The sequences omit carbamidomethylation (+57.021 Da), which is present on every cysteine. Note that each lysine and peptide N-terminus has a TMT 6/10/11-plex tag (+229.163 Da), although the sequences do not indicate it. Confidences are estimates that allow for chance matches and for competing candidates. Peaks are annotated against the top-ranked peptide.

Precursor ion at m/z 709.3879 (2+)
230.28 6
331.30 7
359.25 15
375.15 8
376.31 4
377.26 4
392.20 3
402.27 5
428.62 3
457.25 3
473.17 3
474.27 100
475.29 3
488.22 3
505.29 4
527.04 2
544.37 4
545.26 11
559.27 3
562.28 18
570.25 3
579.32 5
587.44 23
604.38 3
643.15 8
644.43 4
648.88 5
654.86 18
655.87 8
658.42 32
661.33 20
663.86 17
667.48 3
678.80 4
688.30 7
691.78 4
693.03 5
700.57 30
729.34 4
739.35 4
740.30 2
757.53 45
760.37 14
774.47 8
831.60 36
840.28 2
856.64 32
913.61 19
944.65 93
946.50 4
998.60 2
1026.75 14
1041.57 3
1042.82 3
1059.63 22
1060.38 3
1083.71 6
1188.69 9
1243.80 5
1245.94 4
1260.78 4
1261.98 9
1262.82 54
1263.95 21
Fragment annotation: 359.25 -> b1+, 375.15 -> y3-NH3+, 392.20 -> y3+, 474.27 -> b2+, 475.29 -> b2+ 13C, 488.22 -> y4-NH3+, 505.29 -> y4+, 544.37 -> y5-H2O+, 545.26 -> y5-NH3+, 562.28 -> y5+, 587.44 -> b3+, 644.43 -> y6-NH3+, 658.42 -> b4+, 661.33 -> y6+, 700.57 -> precursor-H2O++, 757.53 -> b5+, 760.37 -> y7+, 831.60 -> y8+, 856.64 -> b6+, 913.61 -> b7+, 944.65 -> y9+, 1026.75 -> b8+, 1041.57 -> y10-H2O+, 1059.63 -> y10+, 1083.71 -> b9+, 1243.80 -> b10+
Assignment: EDIAVVGLGCR (confident)
Elemental formula: C57[13C]4H105N16[15N]O19S
Theoretical neutral mass: 1416.7598 Da
Error: +1.0 ppm
Intensity explained: 68%
Organism: Paratrimastix pyriformis
Stretches of unproven order: none

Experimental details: Source organism: Paratrimastix pyriformis. Conditions of this sample: material: cells; tmt channels: differential centrifugation subcellular fractions (LOPIT). Proteolysis was carried out with trypsin. Which instrument and fragmentation? Orbitrap Fusion and CID. Low-resolution MS/MS; allow 0.5 m/z on fragment masses.